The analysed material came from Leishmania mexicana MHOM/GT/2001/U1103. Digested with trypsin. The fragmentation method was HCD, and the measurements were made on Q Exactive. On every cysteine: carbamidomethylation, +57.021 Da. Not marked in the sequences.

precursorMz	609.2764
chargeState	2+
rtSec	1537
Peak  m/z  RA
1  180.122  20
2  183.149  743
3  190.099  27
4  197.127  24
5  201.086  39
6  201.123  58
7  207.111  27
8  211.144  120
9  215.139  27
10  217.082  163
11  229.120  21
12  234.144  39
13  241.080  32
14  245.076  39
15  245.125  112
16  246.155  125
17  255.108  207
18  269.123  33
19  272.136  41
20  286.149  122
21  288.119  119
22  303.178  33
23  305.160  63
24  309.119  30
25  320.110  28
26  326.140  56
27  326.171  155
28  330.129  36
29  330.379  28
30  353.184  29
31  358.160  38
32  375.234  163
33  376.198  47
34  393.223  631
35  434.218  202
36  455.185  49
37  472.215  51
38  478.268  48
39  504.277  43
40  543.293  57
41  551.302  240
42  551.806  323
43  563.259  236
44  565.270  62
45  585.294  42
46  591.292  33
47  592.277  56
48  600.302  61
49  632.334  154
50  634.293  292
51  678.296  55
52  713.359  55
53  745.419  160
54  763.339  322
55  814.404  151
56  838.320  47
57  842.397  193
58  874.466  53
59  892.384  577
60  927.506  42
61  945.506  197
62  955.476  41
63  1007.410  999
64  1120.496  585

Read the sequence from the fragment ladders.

Since the precursor at m/z 609.2764 has charge 2+, its neutral mass is 1216.538 Da.

From the C-terminus, the y series, with water plus one proton (19.018) as its origin:
y2 303.178: +284.160 = a gap that could be Q + R
y3 434.218: +131.040 = M
y4 563.259: +129.041 = E
y5 634.293: +71.034 = A
y6 763.339: +129.046 = E
y7 892.384: +129.045 = E
y8 1007.410: +115.026 = D
y9 1120.496: +113.086 = L/I
Between the last y ion and the whole peptide (MH+): 97.05 = P

b ladder, read from the N-terminal end, beginning with a proton (1.007):
b2 211.144: +210.137 = a gap that could be L/I + P
b3 326.171: +115.027 = D

That gives PLDEEAEM[gap 284.160]; these steps do not settle the rest. Any L could be I.

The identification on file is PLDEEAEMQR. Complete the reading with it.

284.160: QR, 284.160 by calculation
The peptide's calculated mass is 1216.539 Da.

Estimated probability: 0.99
Annotation:
1007.41,y8+
183.15,a2+
1120.50,y9+
892.38,y7+
763.34,y6+
634.29,y5+
563.26,y4+
434.22,y3+
217.08,DE-CO internal
326.17,b3+
286.15,y2-NH3+
211.14,b2+
201.12,LD-CO internal
201.09,EA internal
245.08,DE internal
358.16,LDE internal
330.13,EEA internal
303.18,y2+
229.12,LD internal